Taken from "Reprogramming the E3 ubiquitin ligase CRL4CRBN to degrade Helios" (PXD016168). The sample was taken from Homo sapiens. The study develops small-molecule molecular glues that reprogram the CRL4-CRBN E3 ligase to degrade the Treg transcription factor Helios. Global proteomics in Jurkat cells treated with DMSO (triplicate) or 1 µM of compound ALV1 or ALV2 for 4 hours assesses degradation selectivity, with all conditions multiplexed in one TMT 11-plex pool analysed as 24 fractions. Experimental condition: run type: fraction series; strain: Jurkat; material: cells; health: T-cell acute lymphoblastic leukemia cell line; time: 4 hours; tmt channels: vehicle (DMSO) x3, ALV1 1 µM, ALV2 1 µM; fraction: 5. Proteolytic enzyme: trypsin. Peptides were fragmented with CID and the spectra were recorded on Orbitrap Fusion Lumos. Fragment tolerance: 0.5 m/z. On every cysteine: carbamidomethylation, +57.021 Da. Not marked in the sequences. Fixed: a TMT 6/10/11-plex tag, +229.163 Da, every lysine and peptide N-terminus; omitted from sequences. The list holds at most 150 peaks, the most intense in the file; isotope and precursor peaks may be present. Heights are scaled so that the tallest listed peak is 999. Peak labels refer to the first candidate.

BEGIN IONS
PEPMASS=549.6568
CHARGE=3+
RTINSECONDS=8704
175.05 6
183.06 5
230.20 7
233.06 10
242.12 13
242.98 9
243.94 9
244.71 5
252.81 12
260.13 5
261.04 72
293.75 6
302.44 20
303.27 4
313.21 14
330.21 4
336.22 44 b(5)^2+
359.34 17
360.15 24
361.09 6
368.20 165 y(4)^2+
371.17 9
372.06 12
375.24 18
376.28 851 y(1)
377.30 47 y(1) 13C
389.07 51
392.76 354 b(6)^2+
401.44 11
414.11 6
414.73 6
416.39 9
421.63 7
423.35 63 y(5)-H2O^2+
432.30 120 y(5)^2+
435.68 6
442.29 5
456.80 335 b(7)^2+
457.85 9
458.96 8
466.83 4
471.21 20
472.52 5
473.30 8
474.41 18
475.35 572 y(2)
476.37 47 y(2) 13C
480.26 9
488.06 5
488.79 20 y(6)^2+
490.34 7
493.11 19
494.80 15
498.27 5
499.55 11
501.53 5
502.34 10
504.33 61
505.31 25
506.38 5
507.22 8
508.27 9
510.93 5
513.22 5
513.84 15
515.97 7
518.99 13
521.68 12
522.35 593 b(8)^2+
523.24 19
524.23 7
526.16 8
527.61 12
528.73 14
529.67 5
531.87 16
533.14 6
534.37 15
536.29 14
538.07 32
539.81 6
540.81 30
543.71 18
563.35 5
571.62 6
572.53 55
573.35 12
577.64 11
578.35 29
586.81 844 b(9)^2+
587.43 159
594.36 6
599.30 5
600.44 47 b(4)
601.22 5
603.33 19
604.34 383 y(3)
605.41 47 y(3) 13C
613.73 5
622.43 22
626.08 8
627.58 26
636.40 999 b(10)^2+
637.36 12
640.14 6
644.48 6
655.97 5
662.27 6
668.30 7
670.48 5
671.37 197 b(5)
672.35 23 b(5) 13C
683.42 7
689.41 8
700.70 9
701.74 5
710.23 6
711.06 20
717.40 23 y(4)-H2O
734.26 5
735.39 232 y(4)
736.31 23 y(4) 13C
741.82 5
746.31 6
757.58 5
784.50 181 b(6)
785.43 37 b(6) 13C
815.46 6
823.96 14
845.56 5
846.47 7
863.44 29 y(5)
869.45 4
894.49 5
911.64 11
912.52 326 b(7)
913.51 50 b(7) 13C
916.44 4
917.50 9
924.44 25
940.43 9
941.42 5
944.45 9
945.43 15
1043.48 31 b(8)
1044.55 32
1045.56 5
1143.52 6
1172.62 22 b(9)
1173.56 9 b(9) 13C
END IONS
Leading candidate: GLAEALQMEVK
Confidence: high, 99%
PTMs: only the fixed ones; Elemental formula: C67[13C]8H129N15[15N]2O21S; Intensity explained: 81%; Cleavages seen: 7 of 10; Source protein: 3-ketodihydrosphingosine reductase (KDSR, Q06136)